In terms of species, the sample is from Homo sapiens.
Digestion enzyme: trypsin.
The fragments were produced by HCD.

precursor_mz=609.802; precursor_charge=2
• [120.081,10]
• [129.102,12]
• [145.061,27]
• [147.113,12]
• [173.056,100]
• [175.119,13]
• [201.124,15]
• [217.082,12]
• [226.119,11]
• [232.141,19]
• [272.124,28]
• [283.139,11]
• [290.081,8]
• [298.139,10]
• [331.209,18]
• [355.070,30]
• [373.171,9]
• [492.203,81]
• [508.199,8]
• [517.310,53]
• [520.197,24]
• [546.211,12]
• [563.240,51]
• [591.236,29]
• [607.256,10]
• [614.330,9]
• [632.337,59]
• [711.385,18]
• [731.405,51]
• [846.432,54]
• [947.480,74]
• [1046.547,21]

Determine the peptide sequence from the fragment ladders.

From precursor m/z 609.802 and charge 2+, the neutral mass comes to 1217.589 Da.

In the y series, reading runs from the C-terminus and begins at water plus a proton (19.018):
y1 175.119: +156.101 = R
y2 232.141: +57.022 = G
y3 331.209: +99.068 = V
y5 517.310: +186.101 = a gap that could be S + V
y6 632.337: +115.027 = D
y7 731.405: +99.068 = V
y8 846.432: +115.027 = D
y9 947.480: +101.048 = T
y10 1046.547: +99.067 = V
Final y -> MH+: 172.05 = a gap that could be D + G

b ladder as read from the N-terminus, with a proton (1.007) as the base:
b 173.056: +172.049 = a gap that could be D + G
b 272.124: +99.068 = V
b 373.171: +101.047 = T

Combined: (172.049 Da)VTDVD(186.101 Da)VGR. These steps give only the mass of each gap.

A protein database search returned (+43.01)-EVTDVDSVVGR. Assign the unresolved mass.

172.049 Da is (+43.01)-E, whose residues add up to 172.048.
186.101 Da is SV, whose residues add up to 186.100.
Whole peptide: calculated 1217.589 Da, measured 1217.589.

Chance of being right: 0.99
What each peak is: {"175.12": "y1", "232.14": "y2", "331.21": "y3", "517.31": "y5", "632.34": "y6", "731.41": "y7", "846.43": "y8", "947.48": "y9", "1046.55": "y10", "173.06": "b1", "272.12": "b2", "373.17": "b3", "614.33": "y6-18", "145.06": "a1", "201.12": "internal VT", "217.08": "internal TD"}